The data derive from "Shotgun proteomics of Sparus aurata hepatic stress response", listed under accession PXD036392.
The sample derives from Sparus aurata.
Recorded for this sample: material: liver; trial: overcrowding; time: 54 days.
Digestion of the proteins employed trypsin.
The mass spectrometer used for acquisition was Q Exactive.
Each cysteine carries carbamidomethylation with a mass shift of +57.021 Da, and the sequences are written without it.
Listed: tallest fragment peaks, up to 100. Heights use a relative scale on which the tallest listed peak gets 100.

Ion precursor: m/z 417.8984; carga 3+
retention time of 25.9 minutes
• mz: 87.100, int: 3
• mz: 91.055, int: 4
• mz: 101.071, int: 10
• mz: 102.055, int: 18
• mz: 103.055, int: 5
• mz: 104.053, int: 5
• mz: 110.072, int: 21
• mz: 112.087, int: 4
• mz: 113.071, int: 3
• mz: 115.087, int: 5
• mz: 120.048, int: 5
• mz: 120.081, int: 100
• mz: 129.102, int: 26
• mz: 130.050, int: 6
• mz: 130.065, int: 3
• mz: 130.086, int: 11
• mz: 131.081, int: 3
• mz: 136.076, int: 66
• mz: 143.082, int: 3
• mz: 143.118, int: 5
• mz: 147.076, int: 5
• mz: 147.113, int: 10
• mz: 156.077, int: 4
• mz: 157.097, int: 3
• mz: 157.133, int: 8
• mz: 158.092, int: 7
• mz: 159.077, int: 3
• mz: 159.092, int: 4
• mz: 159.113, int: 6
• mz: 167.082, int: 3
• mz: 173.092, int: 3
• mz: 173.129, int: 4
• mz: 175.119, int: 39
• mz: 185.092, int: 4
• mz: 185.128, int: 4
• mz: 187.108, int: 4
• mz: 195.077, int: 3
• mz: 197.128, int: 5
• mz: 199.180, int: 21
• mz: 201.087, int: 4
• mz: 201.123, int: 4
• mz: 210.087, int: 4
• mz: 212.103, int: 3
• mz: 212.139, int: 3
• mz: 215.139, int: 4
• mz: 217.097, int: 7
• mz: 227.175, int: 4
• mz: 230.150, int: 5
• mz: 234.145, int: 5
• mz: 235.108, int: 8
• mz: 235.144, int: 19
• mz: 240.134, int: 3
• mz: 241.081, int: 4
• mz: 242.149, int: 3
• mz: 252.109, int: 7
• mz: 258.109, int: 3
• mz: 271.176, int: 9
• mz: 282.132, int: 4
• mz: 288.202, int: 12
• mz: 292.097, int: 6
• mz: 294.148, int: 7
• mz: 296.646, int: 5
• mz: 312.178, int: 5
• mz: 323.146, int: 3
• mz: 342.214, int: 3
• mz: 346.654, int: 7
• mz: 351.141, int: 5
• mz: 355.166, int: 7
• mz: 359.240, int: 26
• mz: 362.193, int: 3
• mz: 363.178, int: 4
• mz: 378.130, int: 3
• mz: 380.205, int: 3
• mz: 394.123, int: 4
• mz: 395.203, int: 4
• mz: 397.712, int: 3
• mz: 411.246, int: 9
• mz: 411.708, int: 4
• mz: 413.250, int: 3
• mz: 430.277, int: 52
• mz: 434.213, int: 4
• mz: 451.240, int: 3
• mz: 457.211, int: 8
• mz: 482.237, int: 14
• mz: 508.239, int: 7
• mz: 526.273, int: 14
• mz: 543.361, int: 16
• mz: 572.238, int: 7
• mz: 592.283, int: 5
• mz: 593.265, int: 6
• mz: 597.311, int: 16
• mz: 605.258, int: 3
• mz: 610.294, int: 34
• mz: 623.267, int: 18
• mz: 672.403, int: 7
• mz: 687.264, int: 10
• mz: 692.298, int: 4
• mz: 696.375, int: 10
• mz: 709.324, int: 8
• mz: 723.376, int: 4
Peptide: KNHAEELAALR - confident, 99%
Modifications: none
Molecular formula: C53H90N18O17
Precursor error: +0.2 ppm
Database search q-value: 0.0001
Measured neutral mass: 1250.673 Da
Residues the ladder does not order: K1-H3
Annotated peaks:
y1	175.119
y2	288.202
y3	359.240
y4	430.277
y5	543.361
y6	672.403
b3	380.205
b4	451.240
b6	709.324
b6²⁺	355.166
b7²⁺	411.708
y1-NH3	158.092
y2-NH3	271.176
y3-NH3	342.214
y4-NH3	413.250
b2-H2O²⁺	113.071
b3-H2O	362.193
b3-NH3	363.178
b4-NH3	434.213
b5-NH3²⁺	282.132
b6-NH3	692.298
b6-NH3²⁺	346.654
internal-NHA	323.146
immonium E	102.055
immonium H	110.072
immonium R-NH3	112.087